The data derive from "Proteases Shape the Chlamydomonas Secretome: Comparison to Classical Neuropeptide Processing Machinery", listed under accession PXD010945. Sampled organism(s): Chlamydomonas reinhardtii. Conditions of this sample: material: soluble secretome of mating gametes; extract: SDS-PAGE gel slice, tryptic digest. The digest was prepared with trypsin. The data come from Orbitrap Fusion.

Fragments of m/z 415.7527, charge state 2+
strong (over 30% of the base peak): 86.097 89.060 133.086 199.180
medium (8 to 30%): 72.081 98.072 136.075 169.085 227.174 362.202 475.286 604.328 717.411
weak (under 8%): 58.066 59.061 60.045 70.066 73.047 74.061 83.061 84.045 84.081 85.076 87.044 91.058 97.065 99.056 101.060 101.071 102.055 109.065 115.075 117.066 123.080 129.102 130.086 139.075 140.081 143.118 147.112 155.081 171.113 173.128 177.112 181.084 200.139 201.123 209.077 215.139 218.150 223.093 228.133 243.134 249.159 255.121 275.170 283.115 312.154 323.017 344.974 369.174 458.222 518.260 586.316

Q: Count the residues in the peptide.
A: Peptide length = 8 residues.

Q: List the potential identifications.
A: LLELSGAK (99%)

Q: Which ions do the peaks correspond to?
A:
| m/z | ion |
|---|---|
| 60.045 | immonium S |
| 84.045 | immonium E-18 |
| 84.081 | immonium K-17 |
| 86.097 | immonium L/I |
| 102.055 | immonium E |
| 129.102 | y1-18 |
| 130.086 | y1-17 |
| 147.112 | y1 |
| 199.180 | a2 |
| 200.139 | y2-18 |
| 201.123 | y2-17 |
| 215.139 | int LE-28 |
| 218.150 | y2 |
| 227.174 | b2 |
| 243.134 | int LE |
| 275.170 | y3 |
| 362.202 | y4 |
| 475.286 | y5 |
| 586.316 | y6-18 |
| 604.328 | y6 |
| 717.411 | y7 |